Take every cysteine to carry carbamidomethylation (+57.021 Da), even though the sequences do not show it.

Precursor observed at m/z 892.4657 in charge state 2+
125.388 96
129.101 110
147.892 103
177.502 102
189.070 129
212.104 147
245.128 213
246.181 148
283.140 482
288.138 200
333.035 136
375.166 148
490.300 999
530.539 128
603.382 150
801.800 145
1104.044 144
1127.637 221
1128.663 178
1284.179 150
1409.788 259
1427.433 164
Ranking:
* MGVSPNAFFMVLPFVK (probable, 90%)
Calculated mass: 1782.9201 Da
Backbone bonds with an ion: 7 of 15
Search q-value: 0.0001
Peaks accounted for: {"246.181": "y2", "490.300": "y4", "603.382": "y5", "1127.637": "y9", "1409.788": "y12", "189.070": "b2", "288.138": "b3", "375.166": "b4", "129.101": "y1-H2O", "212.104": "PN internal", "245.128": "PF internal", "283.140": "PNA internal"}

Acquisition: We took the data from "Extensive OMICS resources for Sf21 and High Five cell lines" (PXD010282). Species listed for the study: Spodoptera frugiperda and Trichoplusia ni. Recorded for this sample: strain: High Five; material: cells; extract: tryptic peptides, high pH reversed-phase prefractionated; method: MaxQuant Andromeda peak list, HCD FTMS. Proteolytic enzyme: trypsin. Multiply charged fragments may be listed at their singly charged m/z, since the data were charge-deconvoluted.